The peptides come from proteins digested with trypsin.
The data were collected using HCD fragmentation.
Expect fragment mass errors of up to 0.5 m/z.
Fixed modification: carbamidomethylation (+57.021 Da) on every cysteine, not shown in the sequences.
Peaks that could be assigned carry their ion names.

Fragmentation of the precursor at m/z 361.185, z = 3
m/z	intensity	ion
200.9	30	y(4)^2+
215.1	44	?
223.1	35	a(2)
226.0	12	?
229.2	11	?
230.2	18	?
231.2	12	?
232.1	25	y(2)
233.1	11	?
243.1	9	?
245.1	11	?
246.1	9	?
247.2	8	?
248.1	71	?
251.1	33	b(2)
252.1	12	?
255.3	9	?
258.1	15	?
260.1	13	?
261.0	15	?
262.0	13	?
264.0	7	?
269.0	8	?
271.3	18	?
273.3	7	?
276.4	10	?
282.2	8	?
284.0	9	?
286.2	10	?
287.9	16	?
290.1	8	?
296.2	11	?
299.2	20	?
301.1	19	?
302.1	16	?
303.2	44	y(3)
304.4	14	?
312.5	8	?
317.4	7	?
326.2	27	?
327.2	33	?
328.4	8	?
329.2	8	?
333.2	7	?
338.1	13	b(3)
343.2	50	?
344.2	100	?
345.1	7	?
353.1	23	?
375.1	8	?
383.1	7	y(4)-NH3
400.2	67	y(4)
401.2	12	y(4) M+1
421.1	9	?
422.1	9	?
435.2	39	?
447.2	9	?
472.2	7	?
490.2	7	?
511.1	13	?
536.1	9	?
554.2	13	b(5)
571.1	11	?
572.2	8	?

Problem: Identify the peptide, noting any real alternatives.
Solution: HISTDQPAGR
Reliability: 99%

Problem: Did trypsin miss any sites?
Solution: Missed sites: 0.